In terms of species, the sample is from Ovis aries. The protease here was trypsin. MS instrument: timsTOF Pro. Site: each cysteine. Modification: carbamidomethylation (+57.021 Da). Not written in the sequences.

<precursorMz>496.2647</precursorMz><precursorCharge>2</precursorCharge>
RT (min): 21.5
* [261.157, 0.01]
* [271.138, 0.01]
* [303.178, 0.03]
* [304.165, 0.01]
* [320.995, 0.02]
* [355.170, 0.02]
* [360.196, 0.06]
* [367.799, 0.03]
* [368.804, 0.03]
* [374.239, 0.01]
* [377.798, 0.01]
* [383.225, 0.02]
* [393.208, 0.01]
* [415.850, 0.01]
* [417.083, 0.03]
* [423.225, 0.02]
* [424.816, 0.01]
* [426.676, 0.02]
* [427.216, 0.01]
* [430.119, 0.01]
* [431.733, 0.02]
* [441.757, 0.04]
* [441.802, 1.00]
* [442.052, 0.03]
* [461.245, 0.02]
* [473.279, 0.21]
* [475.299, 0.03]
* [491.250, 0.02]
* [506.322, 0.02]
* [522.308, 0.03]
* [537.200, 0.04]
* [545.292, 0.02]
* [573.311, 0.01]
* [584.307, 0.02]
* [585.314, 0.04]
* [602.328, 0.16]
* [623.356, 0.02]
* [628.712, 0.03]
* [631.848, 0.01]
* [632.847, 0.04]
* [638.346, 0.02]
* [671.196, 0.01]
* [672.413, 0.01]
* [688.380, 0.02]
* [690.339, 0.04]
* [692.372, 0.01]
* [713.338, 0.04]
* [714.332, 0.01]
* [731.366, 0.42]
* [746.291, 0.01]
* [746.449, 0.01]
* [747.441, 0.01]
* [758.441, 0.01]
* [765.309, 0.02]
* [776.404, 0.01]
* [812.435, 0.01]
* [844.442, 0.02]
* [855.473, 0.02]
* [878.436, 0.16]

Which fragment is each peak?
- 261.157: b2
- 303.178: y2
- 360.196: y3
- 473.279: y4
- 584.307: y5-H2O
- 602.328: y5
- 714.332: y6-NH3
- 731.366: y6
- 878.436: y7

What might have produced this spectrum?
IFEELGQR (prob. 99%)

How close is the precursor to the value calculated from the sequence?
Error in ppm: +1.4 (calculated m/z 496.2640).

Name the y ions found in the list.
y2, y3, y4, y5, y6 and y7.

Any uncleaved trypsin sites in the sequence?
None present.

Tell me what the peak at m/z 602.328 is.
Identity of m/z 602.328: y5 - the last 5 residues (ELGQR), charge 1+.